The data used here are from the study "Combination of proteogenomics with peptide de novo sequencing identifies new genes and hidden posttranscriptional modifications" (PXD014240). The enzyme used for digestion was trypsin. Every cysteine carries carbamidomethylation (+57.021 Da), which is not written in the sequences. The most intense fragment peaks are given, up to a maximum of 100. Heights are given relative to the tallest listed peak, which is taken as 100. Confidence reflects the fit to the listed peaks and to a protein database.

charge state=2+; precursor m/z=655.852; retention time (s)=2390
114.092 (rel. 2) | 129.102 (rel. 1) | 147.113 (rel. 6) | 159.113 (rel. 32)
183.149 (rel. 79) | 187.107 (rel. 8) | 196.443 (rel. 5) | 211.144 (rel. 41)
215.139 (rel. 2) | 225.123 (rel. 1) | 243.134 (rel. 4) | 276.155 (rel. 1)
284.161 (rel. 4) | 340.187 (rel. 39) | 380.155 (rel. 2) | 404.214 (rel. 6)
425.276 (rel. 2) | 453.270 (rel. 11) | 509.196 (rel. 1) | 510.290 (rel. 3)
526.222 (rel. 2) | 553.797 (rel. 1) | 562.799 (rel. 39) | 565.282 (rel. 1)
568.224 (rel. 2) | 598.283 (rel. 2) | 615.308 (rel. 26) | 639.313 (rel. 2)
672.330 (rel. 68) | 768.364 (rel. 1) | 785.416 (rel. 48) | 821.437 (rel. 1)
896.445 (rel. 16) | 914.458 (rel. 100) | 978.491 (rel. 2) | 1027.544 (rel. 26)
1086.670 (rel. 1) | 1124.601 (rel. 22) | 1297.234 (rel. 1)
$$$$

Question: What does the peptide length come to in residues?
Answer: Its length is 13 residues.

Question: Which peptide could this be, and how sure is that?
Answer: SVPIELGPNGAEK [high]

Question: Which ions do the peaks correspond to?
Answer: 129.10 [y1-H2O], 147.11 [y1], 159.11 [a2], 183.15 [int PI-CO], 187.11 [b2], 211.14 [int PI], 215.14 [int IE-CO], 225.12 [int IE-H2O], 243.13 [int IE], 276.16 [y2], 284.16 [b3], 340.19 [int PIE], 404.21 [y4], 453.27 [int PIEL], 510.29 [int PIELG], 553.80 [y11-H2O^2], 562.80 [y11^2], 598.28 [y6-NH3], 615.31 [y6], 672.33 [y7], 785.42 [y8], 896.45 [y9-H2O], 914.46 [y9], 1027.54 [y10], 1124.60 [y11]

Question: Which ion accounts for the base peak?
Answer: m/z 914.458 is y9: the last 9 residues (ELGPNGAEK), charge 1+.

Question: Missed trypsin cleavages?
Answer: Missed cleavages: none.